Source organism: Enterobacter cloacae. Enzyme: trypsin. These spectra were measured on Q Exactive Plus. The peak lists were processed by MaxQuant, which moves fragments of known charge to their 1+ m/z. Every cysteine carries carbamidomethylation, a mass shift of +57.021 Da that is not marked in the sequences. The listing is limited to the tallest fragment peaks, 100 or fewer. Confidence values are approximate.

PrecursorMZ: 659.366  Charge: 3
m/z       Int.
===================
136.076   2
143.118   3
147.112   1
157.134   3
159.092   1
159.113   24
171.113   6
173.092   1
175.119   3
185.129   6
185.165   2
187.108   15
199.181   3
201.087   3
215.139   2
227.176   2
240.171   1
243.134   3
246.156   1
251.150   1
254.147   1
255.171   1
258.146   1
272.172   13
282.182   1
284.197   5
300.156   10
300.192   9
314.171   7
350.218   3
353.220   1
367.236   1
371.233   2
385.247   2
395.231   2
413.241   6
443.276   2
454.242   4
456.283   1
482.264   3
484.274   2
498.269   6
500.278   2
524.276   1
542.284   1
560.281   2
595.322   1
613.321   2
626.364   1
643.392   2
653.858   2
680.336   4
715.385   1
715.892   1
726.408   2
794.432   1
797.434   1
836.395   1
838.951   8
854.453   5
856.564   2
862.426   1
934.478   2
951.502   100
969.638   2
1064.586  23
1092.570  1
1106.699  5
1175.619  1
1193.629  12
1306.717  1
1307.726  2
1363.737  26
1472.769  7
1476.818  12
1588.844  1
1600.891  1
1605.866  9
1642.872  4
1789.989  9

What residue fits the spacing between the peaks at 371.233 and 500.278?
They sit 129.045 apart, and that matches glutamate (E) (residue mass 129.043).

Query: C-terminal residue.
R, arginine.

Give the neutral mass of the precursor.
Result 1975.076 Da; calc: (m/z − 1.00728) × 3.

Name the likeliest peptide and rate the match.
SVLAELGLELPGGNKPEPR
Chance of being right: 99%
Other candidates: none close

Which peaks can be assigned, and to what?
y1 = 175.119; y2 = 272.172; y4 = 498.269; y5 = 626.364; y7 = 797.434; y8 = 854.453; y9 = 951.502; y10 = 1064.586; y11 = 1193.629; y12 = 1306.717; y12²⁺ = 653.858; y13 = 1363.737; y14 = 1476.818; y15 = 1605.866; y16²⁺ = 838.951; y17 = 1789.989; b2 = 187.108; b3 = 300.192; b4 = 371.233; b5 = 500.278; y9-NH3 = 934.478; y11-H2O = 1175.619; y15-NH3 = 1588.844; y15-H2O²⁺ = 794.432; b3-H2O = 282.182; b4-H2O = 353.220; b5-H2O = 482.264; a2 = 159.113; LG-CO internal = 143.118; LA-CO internal = 157.134; LG internal = 171.113; AE-CO internal = 173.092; LA internal = 185.129; AE internal = 201.087; EL-CO internal = 215.139; EL internal = 243.134; VLA internal = 284.197; ELG internal = 300.156; LAE internal = 314.171; VLAE internal = 413.241; PGGNK internal = 454.242

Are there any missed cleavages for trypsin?
There are none.

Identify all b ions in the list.
b2, b3, b4 and b5.

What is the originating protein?
Ribonuclease R (rnr, A0A330GHU4), residues 499 to 517 (not unique: other genes encoding it, 1).